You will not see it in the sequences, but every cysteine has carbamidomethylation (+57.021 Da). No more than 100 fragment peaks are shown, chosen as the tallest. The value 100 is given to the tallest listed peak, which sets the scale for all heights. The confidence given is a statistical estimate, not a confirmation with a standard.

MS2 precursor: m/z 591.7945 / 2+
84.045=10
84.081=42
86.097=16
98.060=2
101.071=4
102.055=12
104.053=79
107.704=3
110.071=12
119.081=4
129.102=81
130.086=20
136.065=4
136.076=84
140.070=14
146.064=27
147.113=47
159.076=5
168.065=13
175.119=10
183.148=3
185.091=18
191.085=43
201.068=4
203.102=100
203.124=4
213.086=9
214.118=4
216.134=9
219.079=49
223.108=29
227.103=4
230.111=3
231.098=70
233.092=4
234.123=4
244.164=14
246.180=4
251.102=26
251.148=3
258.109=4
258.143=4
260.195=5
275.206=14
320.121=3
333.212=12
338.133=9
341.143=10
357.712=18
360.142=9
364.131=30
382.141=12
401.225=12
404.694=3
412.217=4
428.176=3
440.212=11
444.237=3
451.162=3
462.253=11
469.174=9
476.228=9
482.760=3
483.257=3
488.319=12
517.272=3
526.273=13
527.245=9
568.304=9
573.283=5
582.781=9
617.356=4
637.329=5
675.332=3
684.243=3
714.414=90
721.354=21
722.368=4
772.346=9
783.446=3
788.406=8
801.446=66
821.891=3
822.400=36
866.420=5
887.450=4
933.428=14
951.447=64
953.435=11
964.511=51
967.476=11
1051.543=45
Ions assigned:
y1: 147.11
y2: 275.21
y4: 488.32
y5: 617.36
y6: 714.41
y6^2: 357.71
y7: 801.45
y7^2: 401.23
y8: 964.51
y8^2: 482.76
y9: 1051.54
y9^2: 526.27
b2: 219.08
b3: 382.14
b4: 469.17
y1-H2O: 129.10
y1-NH3: 130.09
y7-H2O: 783.45
y9-H2O^2: 517.27
b2-H2O: 201.07
b3-H2O: 364.13
b4-H2O: 451.16
a2: 191.09
precursor-H2O^2: 582.78
int SP: 185.09
int NV: 214.12
int SY-CO: 223.11
int PE: 227.10
int SY-H2O: 233.09
int SY: 251.10
int SYS-H2O: 320.12
int SYS: 338.13
int PEN: 341.14
int SPEN: 428.18
int PENV: 440.21
int PENVK: 568.30
Imm-E-H2O: 84.05
Imm-K-NH3: 84.08
Imm-E: 102.06
Imm-M: 104.05
Imm-Y: 136.08
Top hit: MSYSPENVKK
How sure: near certain
Modified residues: none | Molecular formula: C51H83N13O17S | Backbone bonds with an ion: 8 of 9 | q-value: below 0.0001 | Species: Nasonia vitripennis | Stretches of unproven order: N7-V8

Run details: The sample comes from Nasonia vitripennis. The digestion used trypsin. What were the spectra measured on? Q Exactive HF.